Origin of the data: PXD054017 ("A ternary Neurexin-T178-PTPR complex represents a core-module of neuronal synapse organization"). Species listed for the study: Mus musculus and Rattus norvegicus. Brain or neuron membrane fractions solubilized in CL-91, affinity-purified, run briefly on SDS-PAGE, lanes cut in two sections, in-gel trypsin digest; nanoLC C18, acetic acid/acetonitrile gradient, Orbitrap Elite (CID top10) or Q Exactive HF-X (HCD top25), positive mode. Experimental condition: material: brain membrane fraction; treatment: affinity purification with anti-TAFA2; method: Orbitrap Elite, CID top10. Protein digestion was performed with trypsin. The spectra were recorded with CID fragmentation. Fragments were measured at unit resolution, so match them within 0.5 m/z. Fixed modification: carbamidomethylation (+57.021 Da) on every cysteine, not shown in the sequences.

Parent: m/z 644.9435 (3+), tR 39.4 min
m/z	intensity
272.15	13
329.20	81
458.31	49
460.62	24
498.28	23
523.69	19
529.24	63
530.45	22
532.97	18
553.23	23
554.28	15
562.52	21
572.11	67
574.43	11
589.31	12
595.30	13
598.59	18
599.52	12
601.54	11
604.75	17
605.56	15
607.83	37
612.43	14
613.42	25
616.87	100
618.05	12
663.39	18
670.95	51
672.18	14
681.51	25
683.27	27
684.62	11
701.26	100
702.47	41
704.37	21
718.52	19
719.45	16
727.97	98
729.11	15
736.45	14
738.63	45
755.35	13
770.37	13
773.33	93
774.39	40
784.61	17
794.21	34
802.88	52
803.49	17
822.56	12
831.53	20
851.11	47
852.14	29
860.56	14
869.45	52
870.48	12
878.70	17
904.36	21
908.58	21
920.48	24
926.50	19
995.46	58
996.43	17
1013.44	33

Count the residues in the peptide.
The peptide has 20 residues.

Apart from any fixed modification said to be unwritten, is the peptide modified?
None to report.

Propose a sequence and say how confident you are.
VDGGGGEEPAGSFEDAEGPR [very high, 99%]

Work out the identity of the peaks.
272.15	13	y2+ or b3+
329.20	81	y3+ or b4+
458.31	49	y4+
460.62	24	unknown
498.28	23	b12-H2O++
523.69	19	unknown
529.24	63	y5+
530.45	22	unknown
532.97	18	y10++
553.23	23	unknown
554.28	15	unknown
562.52	21	unknown
572.11	67	b7+ or b13-H2O++
574.43	11	unknown
589.31	12	unknown
595.30	13	unknown
598.59	18	unknown
599.52	12	unknown
601.54	11	unknown
604.75	17	unknown
605.56	15	unknown
607.83	37	unknown
612.43	14	unknown
613.42	25	unknown
616.87	100	y12++
618.05	12	unknown
663.39	18	unknown
670.95	51	unknown
672.18	14	unknown
681.51	25	y13++
683.27	27	b8-H2O+
684.62	11	unknown
701.26	100	b8+
702.47	41	unknown
704.37	21	unknown
718.52	19	unknown
719.45	16	unknown
727.97	98	unknown
729.11	15	unknown
736.45	14	unknown
738.63	45	b16++
755.35	13	y7-H2O+
770.37	13	a9+
773.33	93	y7+
774.39	40	unknown
784.61	17	unknown
794.21	34	unknown
802.88	52	y16++ or b17++
803.49	17	unknown
822.56	12	b18-H2O++ or y17-H2O++
831.53	20	y17++ or b18++
851.11	47	unknown
852.14	29	unknown
860.56	14	unknown
869.45	52	b10+
870.48	12	b10+ iso1
878.70	17	unknown
904.36	21	unknown
908.58	21	unknown
920.48	24	y8+
926.50	19	b11+
995.46	58	unknown
996.43	17	unknown
1013.44	33	b12+

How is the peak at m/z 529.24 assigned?
The annotation at m/z 529.24 is y5+, which stands for the last 5 residues (AEGPR), charge 1+.

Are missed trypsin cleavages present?
Zero missed sites.

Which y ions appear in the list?
y4, y5, y7, y8, y10, y12 and y13.